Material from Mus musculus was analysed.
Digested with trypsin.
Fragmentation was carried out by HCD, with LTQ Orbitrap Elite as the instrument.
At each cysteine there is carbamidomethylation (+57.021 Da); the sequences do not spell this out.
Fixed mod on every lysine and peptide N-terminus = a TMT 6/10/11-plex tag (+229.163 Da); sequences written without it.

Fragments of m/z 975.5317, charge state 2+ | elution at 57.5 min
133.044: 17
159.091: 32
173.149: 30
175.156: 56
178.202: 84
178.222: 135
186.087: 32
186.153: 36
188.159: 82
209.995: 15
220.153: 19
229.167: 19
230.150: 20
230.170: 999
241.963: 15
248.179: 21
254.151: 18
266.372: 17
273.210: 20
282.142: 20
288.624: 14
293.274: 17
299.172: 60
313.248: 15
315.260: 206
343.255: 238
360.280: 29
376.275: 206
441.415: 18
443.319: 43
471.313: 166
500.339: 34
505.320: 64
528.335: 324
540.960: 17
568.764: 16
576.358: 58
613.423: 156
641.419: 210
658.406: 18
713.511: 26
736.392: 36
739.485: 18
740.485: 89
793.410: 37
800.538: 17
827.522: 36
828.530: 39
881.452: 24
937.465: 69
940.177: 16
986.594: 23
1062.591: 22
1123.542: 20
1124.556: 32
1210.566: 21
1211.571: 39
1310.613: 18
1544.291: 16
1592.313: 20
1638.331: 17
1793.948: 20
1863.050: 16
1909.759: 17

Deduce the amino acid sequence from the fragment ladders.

In neutral form, the 2+ precursor at m/z 975.5317 has a mass of 1949.049 Da.

y series (read from the C-terminus; start 19.018, water plus a proton):
y1 376.275: +357.257 = K(+229.16)
y2 505.320: +129.045 = maybe E
y3 576.358: +71.038 = A
y4 736.392: +160.034 = C(+57.02)
y5 793.410: +57.018 = G
y7 937.465: +144.055 = a gap that fits G + S (order open)
y8 1123.542: +186.077 = W
y9 1210.566: +87.024 = S
End of the y ladder to MH+: 739.49 = an unassigned stretch

b series, N-terminal residue first, counted from a proton (1.007):
b1 343.255: +342.248 = L/I with the terminal +229.16
b2 471.313: +128.058 = Q
b3 528.335: +57.022 = G
b4 641.419: +113.084 = L/I
b5 740.485: +99.066 = V
b6 827.522: +87.037 = S

From these steps alone: LQGLVSW<gap 144.055>GCA<gap 129.045>K. Each L may be isoleucine.

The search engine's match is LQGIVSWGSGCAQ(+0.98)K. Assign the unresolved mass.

GS accounts for the 144.055 gap (calc. 144.053).
Q(+0.98) accounts for the 129.045 gap (calc. 129.043).
The peptide's calculated mass is 1949.045 Da.

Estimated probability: 0.99
Peak assignments: 133.04 (Imm-C(cam)); 159.09 (Imm-W); 186.09 (int. QG); 230.17 (intact tag); 299.17 (int. QGI); 315.26 (a1); 343.26 (b1); 376.28 (y1); 443.32 (a2); 471.31 (b2); 500.34 (a3); 505.32 (y2); 528.34 (b3); 576.36 (y3); 613.42 (a4); 641.42 (b4); 736.39 (y4); 740.49 (b5); 793.41 (y5); 827.52 (b6); 937.47 (y7); 1123.54 (y8); 1210.57 (y9)